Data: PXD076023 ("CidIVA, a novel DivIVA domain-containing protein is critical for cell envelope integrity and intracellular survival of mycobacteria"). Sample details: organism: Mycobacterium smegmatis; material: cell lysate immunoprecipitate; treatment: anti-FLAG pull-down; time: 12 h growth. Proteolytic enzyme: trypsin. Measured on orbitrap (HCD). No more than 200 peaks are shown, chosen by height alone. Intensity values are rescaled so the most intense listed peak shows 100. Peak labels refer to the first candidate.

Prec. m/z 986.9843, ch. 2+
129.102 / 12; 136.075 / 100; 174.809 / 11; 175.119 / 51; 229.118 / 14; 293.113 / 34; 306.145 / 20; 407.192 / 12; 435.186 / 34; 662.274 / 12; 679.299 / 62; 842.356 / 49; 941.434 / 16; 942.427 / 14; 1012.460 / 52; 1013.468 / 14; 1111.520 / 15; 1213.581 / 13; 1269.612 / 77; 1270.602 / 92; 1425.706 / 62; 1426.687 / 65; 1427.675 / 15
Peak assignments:
ion	m/z
y1 +R	175.119
y5	679.299
y6 +Y	842.356
y7 +V	941.434
y8 +A	1012.460
y9 +V	1111.520
y11 +GT	1269.612
y13 +GV	1425.706
b3 +AAY	306.145
b4 +E	435.186
y5-NH3	662.274
a4	407.192
internal YE	293.113
imm. Y	136.075
y8 isotope	1013.468
Rank 1: AAYELGVGTVAVYPYEDR
Confidence: confident
Next best: none found
Elemental formula: C90H133N21O29 | Share of listed intensity explained: 72% | Bond coverage: 10 of 17 | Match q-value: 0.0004 | Order taken from the database: A1-Y3, G6-V7, G8-T9, P14-D17